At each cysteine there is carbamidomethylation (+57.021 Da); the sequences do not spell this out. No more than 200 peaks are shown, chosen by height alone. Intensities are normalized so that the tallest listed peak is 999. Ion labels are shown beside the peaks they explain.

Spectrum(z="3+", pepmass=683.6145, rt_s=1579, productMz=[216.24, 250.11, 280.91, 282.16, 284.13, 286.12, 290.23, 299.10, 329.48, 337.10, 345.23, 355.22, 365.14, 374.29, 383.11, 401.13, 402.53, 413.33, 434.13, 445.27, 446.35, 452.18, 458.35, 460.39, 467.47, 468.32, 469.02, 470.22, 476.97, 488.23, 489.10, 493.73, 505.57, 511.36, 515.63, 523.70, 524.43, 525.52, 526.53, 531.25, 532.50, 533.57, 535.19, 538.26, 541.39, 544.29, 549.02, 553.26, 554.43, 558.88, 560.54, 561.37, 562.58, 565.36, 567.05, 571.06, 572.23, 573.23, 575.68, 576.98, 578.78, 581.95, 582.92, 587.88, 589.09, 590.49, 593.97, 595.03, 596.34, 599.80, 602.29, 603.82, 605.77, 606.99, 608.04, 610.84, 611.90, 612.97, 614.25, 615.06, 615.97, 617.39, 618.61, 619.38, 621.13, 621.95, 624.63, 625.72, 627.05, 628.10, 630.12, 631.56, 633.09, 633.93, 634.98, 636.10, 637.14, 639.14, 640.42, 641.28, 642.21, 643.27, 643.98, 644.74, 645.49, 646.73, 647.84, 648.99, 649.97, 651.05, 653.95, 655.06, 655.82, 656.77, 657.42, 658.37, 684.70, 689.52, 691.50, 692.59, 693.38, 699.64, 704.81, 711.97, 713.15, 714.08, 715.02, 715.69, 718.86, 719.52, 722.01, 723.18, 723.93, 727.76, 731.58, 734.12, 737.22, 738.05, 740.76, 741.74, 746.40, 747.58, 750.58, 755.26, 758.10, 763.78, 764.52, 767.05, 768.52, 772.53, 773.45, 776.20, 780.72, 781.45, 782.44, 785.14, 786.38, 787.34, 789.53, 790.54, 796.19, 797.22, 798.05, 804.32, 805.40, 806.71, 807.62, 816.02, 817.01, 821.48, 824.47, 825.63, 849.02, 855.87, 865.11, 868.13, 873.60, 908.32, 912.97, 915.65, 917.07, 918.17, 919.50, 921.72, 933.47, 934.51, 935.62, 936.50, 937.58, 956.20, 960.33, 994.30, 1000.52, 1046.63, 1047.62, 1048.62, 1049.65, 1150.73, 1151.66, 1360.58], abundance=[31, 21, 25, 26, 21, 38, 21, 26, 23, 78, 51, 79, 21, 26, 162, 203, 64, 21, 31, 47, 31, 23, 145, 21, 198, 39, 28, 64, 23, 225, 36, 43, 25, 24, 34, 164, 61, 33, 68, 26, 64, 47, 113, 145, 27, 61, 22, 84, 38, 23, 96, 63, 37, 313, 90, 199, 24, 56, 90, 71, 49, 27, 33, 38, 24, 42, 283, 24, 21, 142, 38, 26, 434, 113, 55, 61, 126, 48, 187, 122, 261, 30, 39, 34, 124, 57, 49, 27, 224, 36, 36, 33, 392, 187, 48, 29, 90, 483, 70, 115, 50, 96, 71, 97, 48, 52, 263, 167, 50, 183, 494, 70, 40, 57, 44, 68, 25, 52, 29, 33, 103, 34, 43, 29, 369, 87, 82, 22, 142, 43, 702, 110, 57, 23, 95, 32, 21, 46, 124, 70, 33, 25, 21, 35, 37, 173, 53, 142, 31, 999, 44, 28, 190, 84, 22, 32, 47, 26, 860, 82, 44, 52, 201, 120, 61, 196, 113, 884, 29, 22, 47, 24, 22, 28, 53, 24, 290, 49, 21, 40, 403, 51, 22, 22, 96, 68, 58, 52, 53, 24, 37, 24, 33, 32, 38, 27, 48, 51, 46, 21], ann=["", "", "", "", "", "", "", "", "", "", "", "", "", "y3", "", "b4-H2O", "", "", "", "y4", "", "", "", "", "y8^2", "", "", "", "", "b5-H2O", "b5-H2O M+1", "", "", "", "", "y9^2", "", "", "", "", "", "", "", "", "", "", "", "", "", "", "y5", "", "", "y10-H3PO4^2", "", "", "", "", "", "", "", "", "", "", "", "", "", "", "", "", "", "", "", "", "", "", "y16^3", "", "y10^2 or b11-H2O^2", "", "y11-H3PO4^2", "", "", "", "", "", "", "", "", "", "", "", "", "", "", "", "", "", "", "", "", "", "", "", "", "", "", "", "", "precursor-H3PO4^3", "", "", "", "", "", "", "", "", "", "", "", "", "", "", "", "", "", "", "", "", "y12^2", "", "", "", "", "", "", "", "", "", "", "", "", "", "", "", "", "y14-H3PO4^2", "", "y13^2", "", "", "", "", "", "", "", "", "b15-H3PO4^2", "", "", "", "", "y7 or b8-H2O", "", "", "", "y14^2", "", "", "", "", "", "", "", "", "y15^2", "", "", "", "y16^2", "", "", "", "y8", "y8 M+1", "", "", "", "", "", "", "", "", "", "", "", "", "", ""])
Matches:
- ESSDSTNTT(ph)IEDEDAKAR | good
Mods: phosphorylation on T9; Formula: C76H126N23O41P; Monoisotopic mass: 2047.8219 Da; Cleavages seen: 10 of 17

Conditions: The study's record names Mus musculus and Rattus norvegicus. Sample details: material: brain membrane fraction; genotype: NRX3 knockout; treatment: affinity purification with anti-NRX3; method: Orbitrap Elite, CID top10. Protease used: trypsin. Peptide fragmentation: CID. Fragment m/z values are accurate only to about 0.5.